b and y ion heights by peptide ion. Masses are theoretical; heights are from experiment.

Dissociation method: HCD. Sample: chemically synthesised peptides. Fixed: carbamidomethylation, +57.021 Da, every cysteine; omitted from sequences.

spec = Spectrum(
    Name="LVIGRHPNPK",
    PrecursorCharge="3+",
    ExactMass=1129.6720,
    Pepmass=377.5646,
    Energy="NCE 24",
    Mz=np.array([147.113, 213.160, 228.134, 244.166, 296.664, 338.716, 358.208, 374.714, 403.225, 444.264, 455.261, 459.767, 492.791, 509.301, 539.366, 592.320, 805.443, 918.527]),
    abundance=np.array([1, 9, 3, 15, 1, 1, 1, 1, 10, 2, 6, 100, 1, 37, 1, 1, 2, 1]),
    label=["y1", "b2", "y4++", "y2", "y5++", "b6++", "y3", "y6++", "y7++", "b8++", "y4", "y8++", "b9++", "y9++", "b5", "y5", "y7", "y8"]
)

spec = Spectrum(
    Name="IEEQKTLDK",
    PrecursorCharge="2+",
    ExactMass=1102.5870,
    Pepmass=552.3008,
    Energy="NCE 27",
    Mz=np.array([147.113, 243.134, 262.140, 366.716, 372.177, 375.224, 431.237, 476.271, 479.248, 495.759, 500.235, 604.366, 628.330, 729.378, 732.425, 842.462, 861.468, 957.489, 990.510]),
    abundance=np.array([31, 91, 21, 2, 14, 7, 38, 21, 3, 98, 7, 20, 5, 6, 26, 8, 100, 24, 36]),
    label=["y1", "b2", "y2", "y6++", "b3", "y3", "y7++", "y4", "b8++", "y8++", "b4", "y5", "b5", "b6", "y6", "b7", "y7", "b8", "y8"]
)

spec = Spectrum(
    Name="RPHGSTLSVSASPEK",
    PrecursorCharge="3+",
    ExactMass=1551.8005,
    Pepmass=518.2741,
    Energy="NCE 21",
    Mz=np.array([147.113, 187.108, 254.161, 268.140, 309.658, 318.664, 359.193, 373.208, 375.206, 402.709, 418.722, 459.251, 460.240, 468.257, 511.773, 531.277, 535.274, 547.291, 581.801, 590.807, 618.309, 636.321, 639.333, 650.331, 703.855, 717.378, 749.405, 804.410, 836.437, 917.494, 935.506, 1018.542, 1162.595]),
    abundance=np.array([3, 6, 15, 2, 12, 13, 10, 6, 37, 10, 49, 57, 16, 22, 27, 24, 2, 6, 1, 4, 100, 14, 2, 20, 2, 24, 16, 45, 12, 3, 5, 1, 1]),
    label=["y1", "y3++", "b2", "b5++", "y6++", "b6++", "y7++", "y3", "b7++", "y8++", "b8++", "y9++", "y4", "b9++", "b10++", "y5", "b5", "b11++", "y12++", "b12++", "y6", "b6", "b13++", "y13++", "b14++", "y7", "b7", "y8", "b8", "y9", "b9", "y10", "y12"]
)

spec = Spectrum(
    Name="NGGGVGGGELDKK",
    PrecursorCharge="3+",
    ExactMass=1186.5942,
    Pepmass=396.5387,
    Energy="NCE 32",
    Mz=np.array([138.108, 147.113, 172.072, 229.093, 252.163, 275.208, 286.115, 316.684, 345.195, 373.706, 385.183, 390.235, 402.217, 451.751, 480.261, 503.319, 508.772, 632.361, 689.383, 746.404, 798.374, 803.426, 959.516]),
    abundance=np.array([5, 31, 31, 7, 7, 82, 5, 2, 22, 36, 8, 37, 100, 7, 4, 38, 2, 10, 17, 13, 2, 62, 1]),
    label=["y2++", "y1", "b2", "b3", "y4++", "y2", "b4", "y5++", "y6++", "y7++", "b5", "y3", "y8++", "y9++", "y10++", "y4", "y11++", "y5", "y6", "y7", "b10", "y8", "y10"]
)

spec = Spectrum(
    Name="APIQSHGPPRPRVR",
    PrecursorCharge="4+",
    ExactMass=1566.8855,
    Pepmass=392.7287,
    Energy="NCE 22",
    Mz=np.array([169.097, 175.119, 282.181, 293.187, 312.195, 317.669, 346.180, 357.881, 386.892, 390.751, 410.240, 429.578, 439.278, 467.272, 467.788, 499.623, 536.318, 579.834, 643.863, 700.405]),
    abundance=np.array([11, 1, 1, 1, 2, 1, 1, 4, 15, 1, 1, 32, 4, 100, 11, 89, 4, 15, 14, 3]),
    label=["b2", "y1", "b3", "y7+++", "y8+++", "b6++", "b7++", "y9+++", "y10+++", "y6++", "b4", "y11+++", "y7++", "y12+++", "y8++", "y13+++", "y9++", "y10++", "y11++", "y12++"]
)

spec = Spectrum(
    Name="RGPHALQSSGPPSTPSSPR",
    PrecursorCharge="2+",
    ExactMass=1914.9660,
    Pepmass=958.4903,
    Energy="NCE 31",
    Mz=np.array([175.119, 272.172, 359.204, 543.289, 644.336, 851.929, 880.440, 925.474, 934.485, 982.495, 991.507, 1156.559, 1272.644, 1284.618, 1373.692, 1397.702, 1468.739, 1644.809, 1759.872]),
    abundance=np.array([40, 92, 35, 90, 29, 31, 76, 67, 71, 53, 100, 35, 39, 45, 64, 37, 50, 39, 52]),
    label=["y1", "y2", "y3", "y5", "y6", "y17++", "y18++", "y9", "b9", "y10", "b10", "y12", "b13", "y13", "b14", "y14", "y15", "b17", "y18"]
)

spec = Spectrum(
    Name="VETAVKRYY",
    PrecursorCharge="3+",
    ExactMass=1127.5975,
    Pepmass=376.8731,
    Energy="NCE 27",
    Mz=np.array([182.081, 229.118, 315.174, 330.166, 345.145, 364.708, 392.737, 400.227, 401.203, 450.751, 474.269, 501.246, 515.272, 629.341, 728.409, 799.446, 900.494]),
    abundance=np.array([4, 10, 3, 1, 3, 17, 1, 34, 1, 89, 1, 21, 100, 57, 41, 30, 2]),
    label=["y1", "b2", "y4++", "b3", "y2", "y5++", "b7++", "y6++", "b4", "y7++", "b8++", "y3", "y8++", "y4", "y5", "y6", "y7"]
)

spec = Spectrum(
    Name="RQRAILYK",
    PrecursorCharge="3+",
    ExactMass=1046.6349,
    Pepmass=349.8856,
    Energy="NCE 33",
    Mz=np.array([147.113, 221.138, 256.656, 310.176, 313.198, 369.740, 625.389]),
    abundance=np.array([46, 27, 63, 19, 100, 45, 13]),
    label=["y1", "b3++", "b4++", "y2", "b5++", "b6++", "b5"]
)

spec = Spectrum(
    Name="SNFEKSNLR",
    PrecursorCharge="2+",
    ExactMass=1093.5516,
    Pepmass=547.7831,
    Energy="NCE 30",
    Mz=np.array([175.119, 202.082, 288.203, 309.190, 349.151, 373.711, 402.246, 447.246, 478.193, 489.278, 504.267, 606.288, 617.373, 746.416, 807.363, 893.484, 920.447, 1007.527]),
    abundance=np.array([24, 100, 7, 4, 29, 2, 13, 87, 10, 95, 34, 2, 94, 99, 1, 55, 2, 1]),
    label=["y1", "b2", "y2", "y5++", "b3", "y6++", "y3", "y7++", "b4", "y4", "y8++", "b5", "y5", "y6", "b7", "y7", "b8", "y8"]
)

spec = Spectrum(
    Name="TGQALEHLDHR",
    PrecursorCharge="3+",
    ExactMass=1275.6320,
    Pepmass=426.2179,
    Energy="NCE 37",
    Mz=np.array([159.076, 175.119, 287.135, 312.178, 339.178, 403.699, 427.205, 460.241, 495.759, 540.289, 677.348, 806.390, 919.474, 990.512]),
    abundance=np.array([11, 28, 3, 100, 12, 2, 9, 1, 2, 14, 15, 9, 4, 4]),
    label=["b2", "y1", "b3", "y2", "y5++", "y6++", "y3", "y7++", "y8++", "y4", "y5", "y6", "y7", "y8"]
)